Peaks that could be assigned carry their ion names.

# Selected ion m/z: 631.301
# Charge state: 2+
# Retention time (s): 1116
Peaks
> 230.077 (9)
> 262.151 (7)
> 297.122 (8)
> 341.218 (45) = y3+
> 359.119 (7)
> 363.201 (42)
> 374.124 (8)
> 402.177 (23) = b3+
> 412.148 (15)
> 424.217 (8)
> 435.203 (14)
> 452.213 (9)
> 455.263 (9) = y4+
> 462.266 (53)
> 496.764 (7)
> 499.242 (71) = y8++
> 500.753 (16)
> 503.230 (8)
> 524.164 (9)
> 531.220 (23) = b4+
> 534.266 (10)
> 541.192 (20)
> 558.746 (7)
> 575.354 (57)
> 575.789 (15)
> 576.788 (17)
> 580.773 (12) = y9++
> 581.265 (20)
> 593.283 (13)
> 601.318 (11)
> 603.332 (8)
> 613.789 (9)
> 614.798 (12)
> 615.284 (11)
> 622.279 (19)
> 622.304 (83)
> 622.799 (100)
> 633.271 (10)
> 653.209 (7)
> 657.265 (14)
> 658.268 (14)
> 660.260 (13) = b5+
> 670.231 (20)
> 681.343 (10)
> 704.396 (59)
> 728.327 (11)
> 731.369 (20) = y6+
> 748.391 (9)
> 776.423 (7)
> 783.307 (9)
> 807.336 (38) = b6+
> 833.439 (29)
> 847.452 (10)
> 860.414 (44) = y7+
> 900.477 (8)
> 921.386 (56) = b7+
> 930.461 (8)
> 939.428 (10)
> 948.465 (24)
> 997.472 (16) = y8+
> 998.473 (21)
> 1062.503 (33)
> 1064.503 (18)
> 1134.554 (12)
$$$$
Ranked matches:
* TYHEEFNPPK, 99%
PTMs: none
Share of listed intensity explained: 28%
Backbone bonds with an ion: 7 of 9
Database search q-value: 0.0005
Precursor neutral mass: 1260.587 Da
Order not fixed by the main ion series: P8-K10

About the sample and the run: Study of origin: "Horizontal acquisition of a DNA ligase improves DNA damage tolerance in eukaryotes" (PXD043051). The sample under study is from Adineta vaga. Sample details: material: whole animal soluble protein extract. The protease used was trypsin. Measured on timsTOF Pro.